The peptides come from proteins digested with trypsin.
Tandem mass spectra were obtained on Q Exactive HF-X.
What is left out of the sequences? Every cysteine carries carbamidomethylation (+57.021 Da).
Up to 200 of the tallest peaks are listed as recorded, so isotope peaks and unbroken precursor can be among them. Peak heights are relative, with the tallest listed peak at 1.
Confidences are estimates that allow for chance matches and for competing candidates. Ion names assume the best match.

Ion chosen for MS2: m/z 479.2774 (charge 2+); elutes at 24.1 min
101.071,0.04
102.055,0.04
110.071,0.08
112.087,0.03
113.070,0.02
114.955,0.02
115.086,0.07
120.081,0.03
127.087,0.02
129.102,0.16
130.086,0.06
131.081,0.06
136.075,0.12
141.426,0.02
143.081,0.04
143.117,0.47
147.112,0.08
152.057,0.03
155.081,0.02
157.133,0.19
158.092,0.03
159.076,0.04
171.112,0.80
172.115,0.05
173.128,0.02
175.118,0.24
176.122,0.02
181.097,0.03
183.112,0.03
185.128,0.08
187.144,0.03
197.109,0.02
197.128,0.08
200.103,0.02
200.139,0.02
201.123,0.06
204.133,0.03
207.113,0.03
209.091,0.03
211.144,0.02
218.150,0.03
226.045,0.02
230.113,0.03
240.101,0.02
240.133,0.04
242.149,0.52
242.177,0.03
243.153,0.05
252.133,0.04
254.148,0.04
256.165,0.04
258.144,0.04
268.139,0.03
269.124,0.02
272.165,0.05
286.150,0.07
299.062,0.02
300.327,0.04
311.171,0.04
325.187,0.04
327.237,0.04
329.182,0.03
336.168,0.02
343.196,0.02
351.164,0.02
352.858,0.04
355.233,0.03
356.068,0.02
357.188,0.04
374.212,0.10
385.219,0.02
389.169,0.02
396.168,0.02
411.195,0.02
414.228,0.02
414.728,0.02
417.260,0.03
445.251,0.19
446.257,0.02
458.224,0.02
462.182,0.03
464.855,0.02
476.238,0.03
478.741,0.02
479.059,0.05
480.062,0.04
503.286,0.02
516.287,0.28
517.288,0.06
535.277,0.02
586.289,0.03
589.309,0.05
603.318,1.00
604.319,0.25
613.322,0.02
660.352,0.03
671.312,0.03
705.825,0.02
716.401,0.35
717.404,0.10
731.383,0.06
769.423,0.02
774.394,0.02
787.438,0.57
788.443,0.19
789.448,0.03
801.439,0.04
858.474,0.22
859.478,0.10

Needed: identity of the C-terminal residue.
R, that is, arginine.

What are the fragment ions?
| m/z | ion |
|---|---|
| 175.118 | y1 |
| 374.212 | y3 |
| 445.251 | y4 |
| 516.287 | y5 |
| 603.318 | y6 |
| 716.401 | y7 |
| 787.438 | y8 |
| 858.474 | y9 |
| 171.112 | b2 |
| 242.149 | b3 |
| 355.233 | b4 |
| 158.092 | y1-NH3 |
| 286.150 | y2-NH3 |
| 357.188 | y3-NH3 |
| 586.289 | y6-NH3 |
| 769.423 | y8-H2O |
| 385.219 | y8-H2O²⁺ |
| 143.117 | a2 |
| 327.237 | a4 |
| 115.086 | internal-AA-CO |
| 131.081 | internal-SA-CO |
| 143.081 | internal-AA |
| 157.133 | internal-AL-CO |
| 159.076 | internal-SA |
| 173.128 | internal-LS-CO |
| 183.112 | internal-LS-H2O |
| 185.128 | internal-AL |
| 200.103 | internal-AQ |
| 201.123 | internal-LS |
| 230.113 | internal-SAA |
| 256.165 | internal-AAL |
| 343.196 | internal-AALS |
| 101.071 | Imm-Q |
| 112.087 | Imm-R-NH3 |
| 172.115 | b2 13C |
| 176.122 | y1 13C |
| 243.153 | b3 13C |
| 446.257 | y4 13C |
| 517.288 | y5 13C |
| 604.319 | y6 13C |
| 717.404 | y7 13C |
| 788.443 | y8 13C |
| 789.448 | y8 13C2 |
| 859.478 | y9 13C |

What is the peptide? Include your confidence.
1. VAALSAAAQR (almost certain, 99%)

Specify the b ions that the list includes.
b2, b3 and b4.

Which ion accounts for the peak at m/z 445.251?
The peak at m/z 445.251 comes from y4, that is, the last 4 residues (AAQR), charge 1+.

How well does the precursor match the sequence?
A theoretical m/z of 479.2774 puts the error at -0.1 ppm.

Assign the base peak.
It is y6 at m/z 603.318: the last 6 residues (SAAAQR), charge 1+.